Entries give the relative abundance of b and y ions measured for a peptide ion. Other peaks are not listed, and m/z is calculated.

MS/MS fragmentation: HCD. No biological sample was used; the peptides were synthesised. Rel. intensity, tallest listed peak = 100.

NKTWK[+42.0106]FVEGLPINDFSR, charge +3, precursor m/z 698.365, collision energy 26
243.15 2 b2
350.69 3 b5++
376.19 2 y6++
409.22 3 y3
424.23 3 b6++
424.72 50 y7++
473.76 3 b7++
481.26 2 y8++
524.25 2 y4
566.79 6 b9++
623.33 3 b10++
623.82 2 y11++
638.29 14 y5
700.38 7 b5
751.37 6 y6
847.45 8 b6
848.43 100 y7
946.51 5 b7
961.51 2 y8
1018.53 10 y9
1075.56 3 b8
1132.58 20 b9
1147.57 8 y10
1245.66 13 b10
1246.64 9 y11

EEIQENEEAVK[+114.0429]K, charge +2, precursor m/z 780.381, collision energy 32
147.11 18 y1
259.09 100 b2
372.18 14 b3
389.25 92 y2
488.32 32 y3
500.24 7 b4
559.36 38 y4
594.80 8 y9++
629.28 6 b5
651.34 9 y10++
688.40 32 y5
743.32 2 b6
817.44 27 y6
872.36 3 b7
931.48 61 y7
1060.53 83 y8
1072.44 2 b9
1188.59 41 y9
1301.67 13 y10

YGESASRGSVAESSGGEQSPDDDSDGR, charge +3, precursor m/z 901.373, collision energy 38
175.12 13 y1
221.09 15 b2
232.14 100 y2
347.17 7 y3
350.13 4 b3
434.20 50 y4
437.17 2 b4
438.67 13 y8++
448.20 2 b9++
549.23 40 y5
664.25 47 y6
751.34 8 b7
779.28 25 y7
808.36 3 b8
876.33 68 y8
895.39 9 b9
963.36 29 y9
994.46 12 b10
1065.50 11 b11
1091.42 4 y10
1194.54 16 b12
1277.49 4 y12
1281.57 4 b13
1334.51 5 y13
1368.60 3 b14
1425.62 2 b15
1482.65 3 b16
1611.69 4 b17

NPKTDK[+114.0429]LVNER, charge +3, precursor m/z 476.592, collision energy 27
175.12 6 y1
212.10 2 b2
259.14 4 y4++
304.16 6 y2
315.68 2 y5++
340.20 2 b3
399.71 7 b6++
418.20 75 y3
436.75 10 y6++
441.25 2 b4
456.25 13 b7++
494.26 1 y7++
505.79 5 b8++
517.27 100 y4
544.79 7 y8++
556.27 7 b5
608.84 17 y9++
630.36 33 y5
657.36 84 y10++
798.41 5 b6
872.49 1 y6
911.49 2 b7
1088.57 2 y8

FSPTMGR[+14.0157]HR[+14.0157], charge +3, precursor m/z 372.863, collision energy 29
189.13 24 y1
235.11 9 b2
277.17 1 y4++
326.19 6 y2
342.69 10 y5++
393.21 43 y6++
441.74 100 y7++
485.26 29 y8++

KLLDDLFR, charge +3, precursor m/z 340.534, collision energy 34
161.60 1 y2++
175.12 43 y1
218.14 1 y3++
242.19 7 b2
322.19 100 y2
355.27 11 b3
435.27 15 y3
470.30 7 b4
550.30 5 y4
585.32 13 b5

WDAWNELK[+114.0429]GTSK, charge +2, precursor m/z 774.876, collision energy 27
147.11 9 y1
234.14 18 y2
302.11 51 b2
335.19 6 y3
373.15 56 b3
392.21 54 y4
559.23 8 b4
588.80 14 y9++
624.32 33 y10++
634.35 37 y5
673.27 7 b5
681.84 13 y11++
747.44 36 y6
802.32 6 b6
876.48 38 y7
915.40 6 b7
990.52 100 y8
1157.54 11 b8
1176.60 50 y9
1247.64 45 y10
1315.61 3 b10
1362.66 22 y11

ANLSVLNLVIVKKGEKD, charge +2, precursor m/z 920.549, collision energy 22
186.09 3 b2
262.14 9 y2
299.17 5 b3
386.20 4 b4
448.20 15 y4
485.27 6 b5
576.30 12 y5
598.36 5 b6
704.39 18 y6
727.95 5 y13++
771.47 10 y14++
803.46 12 y7
825.48 8 b8
828.01 11 y15++
854.03 100 b16++
916.55 18 y8
924.55 11 b9
1015.61 15 y9
1037.64 4 b10
1128.70 7 y10
1136.70 9 b11
1242.74 15 y11
1355.83 15 y12
1392.89 7 b13